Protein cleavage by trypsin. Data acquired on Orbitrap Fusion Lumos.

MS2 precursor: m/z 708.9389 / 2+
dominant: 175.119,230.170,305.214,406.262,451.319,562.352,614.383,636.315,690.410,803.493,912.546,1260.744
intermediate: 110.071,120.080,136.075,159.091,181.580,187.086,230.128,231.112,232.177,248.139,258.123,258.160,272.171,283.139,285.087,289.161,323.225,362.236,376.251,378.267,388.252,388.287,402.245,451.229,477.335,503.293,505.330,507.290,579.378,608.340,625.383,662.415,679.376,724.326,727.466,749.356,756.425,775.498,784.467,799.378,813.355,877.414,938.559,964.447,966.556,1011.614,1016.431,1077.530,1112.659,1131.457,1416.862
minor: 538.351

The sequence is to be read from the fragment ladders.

With m/z 708.9389 and charge 2+, the precursor has a neutral mass of 1415.863 Da.

We read the y series from the C-terminus, starting from water plus a proton (19.018):
y1 451.319: +432.301 = K(+304.21)
y2 614.383: +163.064 = Y
y3 727.466: +113.083 = L/I
y5 912.546: +185.080 = a gap, perhaps A + N, or G + Q
y6 1011.614: +99.068 = V
Subtracting the last y ion from MH+: 405.26 = T with the terminal +304.21

b-ion ladder, read starting at the N-terminus, from a single proton (1.007):
b1 406.262: +405.255 = T with the terminal +304.21
b2 505.330: +99.068 = V
b3 562.352: +57.022 = G
b4 690.410: +128.058 = Q
b5 803.493: +113.083 = L/I
b6 966.556: +163.063 = Y
Going from the last b ion to the whole peptide (MH+ minus water): 432.30 = K(+304.21)

The peptide that matches is [TMTpro]-TVGQLYK[TMTpro], with a calculated mass of 1415.863 Da. The ladders do not distinguish L from I.

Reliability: secure
Identified fragments:
* 451.32 = y1+
* 614.38 = y2+
* 727.47 = y3+
* 912.55 = y5+
* 1011.61 = y6+
* 406.26 = b1+
* 505.33 = b2+
* 562.35 = b3+
* 690.41 = b4+
* 803.49 = b5+
* 966.56 = b6+
* 378.27 = a1+
* 477.34 = a2+
* 662.42 = a4+
* 775.50 = a5+
* 938.56 = a6+
* 1416.86 = prec+
* 136.08 = Imm-Y
* 305.21 = intact tag